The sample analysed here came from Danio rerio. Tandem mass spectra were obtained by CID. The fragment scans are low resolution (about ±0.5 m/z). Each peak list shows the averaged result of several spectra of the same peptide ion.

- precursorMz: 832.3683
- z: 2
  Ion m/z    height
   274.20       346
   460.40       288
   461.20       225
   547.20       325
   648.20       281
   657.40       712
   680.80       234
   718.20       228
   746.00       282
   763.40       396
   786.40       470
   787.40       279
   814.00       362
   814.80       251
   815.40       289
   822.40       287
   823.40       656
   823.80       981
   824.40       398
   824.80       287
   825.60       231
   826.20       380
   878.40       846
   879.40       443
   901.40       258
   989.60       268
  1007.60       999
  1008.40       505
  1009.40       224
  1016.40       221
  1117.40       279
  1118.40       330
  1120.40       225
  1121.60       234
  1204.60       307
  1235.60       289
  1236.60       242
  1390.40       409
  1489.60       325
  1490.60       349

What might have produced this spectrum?
* DLEADIEDDTSGEVR (firm, 99%)

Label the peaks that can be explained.
1007.60: y9+, 823.80: p-H2O++, 878.40: y8+, 657.40: b6+, 1008.40: y9+ M+1, 786.40: b7+, 879.40: y8+ M+1, 1390.40: b13+, 763.40: y7+, 1490.60: b14+ M+1, 274.20: y2+, 547.20: y5+, 1489.60: b14+, 1204.60: b11+, 1235.60: y11+, 460.40: y4+, 648.20: y6+, 1117.40: b10+, 787.40: b7+ M+1, 989.60: y9-H2O+, 901.40: b8+, 1236.60: y11+ M+1, 718.20: y13++, 1120.40: y10+, 1016.40: b9+

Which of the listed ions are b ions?
b6, b7, b8, b9, b10, b11, b13 and b14.

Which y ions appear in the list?
y2, y4, y5, y6, y7, y8, y9, y10, y11 and y13.

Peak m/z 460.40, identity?
The signal at m/z 460.40 is annotated y4+: the last 4 residues (GEVR), charge 1+.

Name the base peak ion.
Peak at m/z 1007.60, assigned y9+: the last 9 residues (EDDTSGEVR), charge 1+.